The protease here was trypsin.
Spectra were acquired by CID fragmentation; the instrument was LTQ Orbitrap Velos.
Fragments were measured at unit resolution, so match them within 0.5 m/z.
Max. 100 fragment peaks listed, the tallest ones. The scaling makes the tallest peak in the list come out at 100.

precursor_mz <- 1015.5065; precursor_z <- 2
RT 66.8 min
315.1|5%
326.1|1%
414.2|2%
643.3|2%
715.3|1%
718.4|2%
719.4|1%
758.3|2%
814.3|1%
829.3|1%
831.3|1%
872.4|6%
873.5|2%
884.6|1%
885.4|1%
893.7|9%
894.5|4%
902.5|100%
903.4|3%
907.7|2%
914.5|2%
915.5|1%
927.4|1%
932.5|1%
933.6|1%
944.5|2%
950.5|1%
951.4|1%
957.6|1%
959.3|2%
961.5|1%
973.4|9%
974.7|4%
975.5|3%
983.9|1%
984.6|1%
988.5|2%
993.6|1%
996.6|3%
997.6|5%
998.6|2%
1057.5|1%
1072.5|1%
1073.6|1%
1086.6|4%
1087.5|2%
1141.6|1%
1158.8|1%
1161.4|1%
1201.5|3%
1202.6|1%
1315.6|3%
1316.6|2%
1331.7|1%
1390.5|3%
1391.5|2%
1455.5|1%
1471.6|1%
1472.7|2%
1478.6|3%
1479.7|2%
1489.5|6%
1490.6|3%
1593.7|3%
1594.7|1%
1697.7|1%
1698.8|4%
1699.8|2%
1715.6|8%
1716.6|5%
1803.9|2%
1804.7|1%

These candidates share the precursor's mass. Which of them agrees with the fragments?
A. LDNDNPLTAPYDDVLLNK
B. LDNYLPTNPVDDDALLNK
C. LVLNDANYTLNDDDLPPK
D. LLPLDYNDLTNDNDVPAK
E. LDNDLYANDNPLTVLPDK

LLPLDYNDLTNDNDVPAK, labeled D. In terms of matched b and y ions, the counts are 1 for A, 3 for B, 3 for C, 20 for D and 2 for E.

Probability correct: 99%
Matched peaks: 315.1 [y3] | 872.4 [y8] | 873.5 [y8 isotope] | 893.7 [y16-H2O++] | 902.5 [y16++] | 973.4 [y9] | 1057.5 [b9] | 1086.6 [y10] | 1087.5 [y10 isotope] | 1201.5 [y11] | 1202.6 [y11 isotope] | 1315.6 [y12] | 1316.6 [y12 isotope] | 1478.6 [y13] | 1479.7 [y13 isotope] | 1593.7 [y14] | 1594.7 [y14 isotope] | 1698.8 [b15-NH3] | 1699.8 [b15-NH3 isotope] | 1715.6 [b15] | 1716.6 [b15 isotope] | 1803.9 [y16] | 1804.7 [y16 isotope]